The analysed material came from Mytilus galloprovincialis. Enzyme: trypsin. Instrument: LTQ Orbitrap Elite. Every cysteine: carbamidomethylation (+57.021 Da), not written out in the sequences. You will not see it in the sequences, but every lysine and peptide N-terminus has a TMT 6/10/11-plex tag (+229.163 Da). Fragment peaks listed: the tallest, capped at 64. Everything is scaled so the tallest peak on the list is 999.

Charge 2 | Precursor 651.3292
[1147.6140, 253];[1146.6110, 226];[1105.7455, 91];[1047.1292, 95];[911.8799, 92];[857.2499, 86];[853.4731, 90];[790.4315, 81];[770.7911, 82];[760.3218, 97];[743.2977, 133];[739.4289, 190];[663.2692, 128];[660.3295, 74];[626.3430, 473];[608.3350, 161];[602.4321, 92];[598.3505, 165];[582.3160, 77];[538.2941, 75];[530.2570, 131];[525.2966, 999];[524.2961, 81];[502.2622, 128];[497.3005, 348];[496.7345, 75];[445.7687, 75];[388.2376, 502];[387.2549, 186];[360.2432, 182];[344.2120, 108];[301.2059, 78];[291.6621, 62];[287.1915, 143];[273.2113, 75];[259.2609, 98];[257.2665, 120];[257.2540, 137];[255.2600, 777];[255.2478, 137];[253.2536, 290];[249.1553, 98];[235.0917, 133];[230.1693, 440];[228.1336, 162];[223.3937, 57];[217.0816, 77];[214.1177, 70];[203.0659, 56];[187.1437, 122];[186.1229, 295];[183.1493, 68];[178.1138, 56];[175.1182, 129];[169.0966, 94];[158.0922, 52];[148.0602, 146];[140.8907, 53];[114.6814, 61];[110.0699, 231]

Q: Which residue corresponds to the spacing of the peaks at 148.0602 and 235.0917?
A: The gap is 87.0315, which matches serine (S), residue mass 87.0320.

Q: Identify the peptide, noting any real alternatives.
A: GTHTLNVDSE
Est. probability: 0.99

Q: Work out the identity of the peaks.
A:
148.0602  y1
235.0917  y2
287.1915  b1
388.2376  b2
525.2966  b3
626.3430  b4
739.4289  b5
853.4731  b6
217.0816  y2-H2O
608.3350  b4-H2O
360.2432  a2
497.3005  a3
598.3505  a4
110.0699  H immonium
230.1693  whole tag